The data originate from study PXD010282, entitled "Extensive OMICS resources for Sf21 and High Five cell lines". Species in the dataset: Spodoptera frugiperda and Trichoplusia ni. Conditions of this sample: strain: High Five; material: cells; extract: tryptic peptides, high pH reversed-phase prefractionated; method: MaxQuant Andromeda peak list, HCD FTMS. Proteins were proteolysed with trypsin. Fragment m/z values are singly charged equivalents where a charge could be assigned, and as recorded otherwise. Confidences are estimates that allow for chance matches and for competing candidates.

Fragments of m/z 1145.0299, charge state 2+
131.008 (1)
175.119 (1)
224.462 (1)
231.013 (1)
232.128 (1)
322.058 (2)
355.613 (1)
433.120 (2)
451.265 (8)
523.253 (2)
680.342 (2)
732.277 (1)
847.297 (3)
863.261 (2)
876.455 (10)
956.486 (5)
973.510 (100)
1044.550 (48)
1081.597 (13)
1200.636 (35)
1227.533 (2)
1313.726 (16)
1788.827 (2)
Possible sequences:
- IGEDSDDDELGVAPPVNDIYR (confidence 99%)
Backbone bonds with an ion: 10 of 20; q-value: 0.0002; Protein: Protein suppressor of forked (LOC113502731, A0A7E5WIN8); Species: Trichoplusia ni
Matched peaks: 175.119 -> y1+, 433.120 -> int(DSDD), 451.265 -> y3+, 523.253 -> int(PPVND), 680.342 -> y5+, 732.277 -> b7+, 847.297 -> b8+, 876.455 -> y7+, 956.486 -> y8-NH3+, 973.510 -> y8+, 1044.550 -> y9+, 1200.636 -> y11+, 1313.726 -> y12+